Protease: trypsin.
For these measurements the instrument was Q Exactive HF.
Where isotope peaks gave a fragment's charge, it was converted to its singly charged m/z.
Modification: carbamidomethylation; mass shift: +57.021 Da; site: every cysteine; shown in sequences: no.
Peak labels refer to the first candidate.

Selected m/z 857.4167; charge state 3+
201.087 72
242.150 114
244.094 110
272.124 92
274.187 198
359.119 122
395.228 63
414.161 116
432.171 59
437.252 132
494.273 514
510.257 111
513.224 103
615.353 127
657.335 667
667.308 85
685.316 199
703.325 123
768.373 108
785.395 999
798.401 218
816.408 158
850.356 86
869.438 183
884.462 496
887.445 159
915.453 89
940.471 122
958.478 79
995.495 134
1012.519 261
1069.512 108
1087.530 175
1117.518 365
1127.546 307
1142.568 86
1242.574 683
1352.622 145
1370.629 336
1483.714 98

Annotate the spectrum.
201.087 int AE
242.150 int LQ
244.094 int QD
272.124 int GDV
274.187 y2
359.119 int QDD
414.161 b5-H2O
432.171 b5
437.252 y3
494.273 y4
657.335 y5
685.316 b8-H2O
703.325 b8
768.373 y6-NH3
785.395 y6
798.401 b9-H2O
816.408 b9
869.438 b10-H2O
884.462 y7
887.445 b10
940.471 b11-H2O
958.478 b11
995.495 y8-NH3
1012.519 y8
1069.512 b12-H2O
1087.530 b12
1127.546 y9
1242.574 y10
1352.622 y11-H2O
1370.629 y11
1483.714 y12

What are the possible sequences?
  TGTGDVTALAAELQDDQVQYGYVR - 99%

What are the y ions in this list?
y2, y3, y4, y5, y6, y7, y8, y9, y10, y11 and y12.

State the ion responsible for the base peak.
The peak at m/z 785.395 belongs to y6, i.e. the last 6 residues (QYGYVR), charge 1+.

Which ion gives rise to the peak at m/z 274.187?
The peak at m/z 274.187 comes from y2, that is, the last 2 residues (VR), charge 1+.

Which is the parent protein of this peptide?
ADF-H domain-containing protein (BJF96_g522, A0A2J8E0R0), residues 43 to 66.